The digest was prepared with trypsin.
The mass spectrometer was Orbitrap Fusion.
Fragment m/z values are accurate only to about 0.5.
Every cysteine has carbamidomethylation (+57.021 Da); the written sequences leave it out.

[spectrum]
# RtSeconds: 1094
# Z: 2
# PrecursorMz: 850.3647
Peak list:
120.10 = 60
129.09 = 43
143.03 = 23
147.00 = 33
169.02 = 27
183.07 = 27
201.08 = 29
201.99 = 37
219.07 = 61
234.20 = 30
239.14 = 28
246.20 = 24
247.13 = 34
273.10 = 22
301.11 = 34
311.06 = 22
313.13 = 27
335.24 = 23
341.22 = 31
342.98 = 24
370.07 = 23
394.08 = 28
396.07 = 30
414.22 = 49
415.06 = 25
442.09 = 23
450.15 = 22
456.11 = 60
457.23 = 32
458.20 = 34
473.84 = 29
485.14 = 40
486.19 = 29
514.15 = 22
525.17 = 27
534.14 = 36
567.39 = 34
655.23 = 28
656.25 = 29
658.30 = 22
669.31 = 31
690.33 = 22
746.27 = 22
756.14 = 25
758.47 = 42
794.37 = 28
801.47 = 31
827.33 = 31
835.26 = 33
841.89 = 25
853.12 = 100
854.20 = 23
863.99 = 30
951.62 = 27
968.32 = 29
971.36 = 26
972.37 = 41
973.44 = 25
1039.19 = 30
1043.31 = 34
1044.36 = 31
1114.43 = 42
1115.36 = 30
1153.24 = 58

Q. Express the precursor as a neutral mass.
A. The expression (m/z − 1.00728) × 2 evaluates to 1698.715 Da.

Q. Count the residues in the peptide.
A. Residue count: 15.

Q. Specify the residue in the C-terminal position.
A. Lysine (K).

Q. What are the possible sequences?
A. FVSNVNADPCAMCSK (confidence 99%)

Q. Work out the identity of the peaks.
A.
y1 147.00
y2 234.20
y3 394.08
y4 525.17
y6 756.14
y7 853.12
y8 968.32
y9 1039.19
y10 1153.24
b2 247.13
y1-H2O 129.09
a2 219.07
y7 isotope 854.20

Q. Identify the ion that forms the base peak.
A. At m/z 853.12 the ion is y7, which denotes the last 7 residues (PCAMCSK), charge 1+.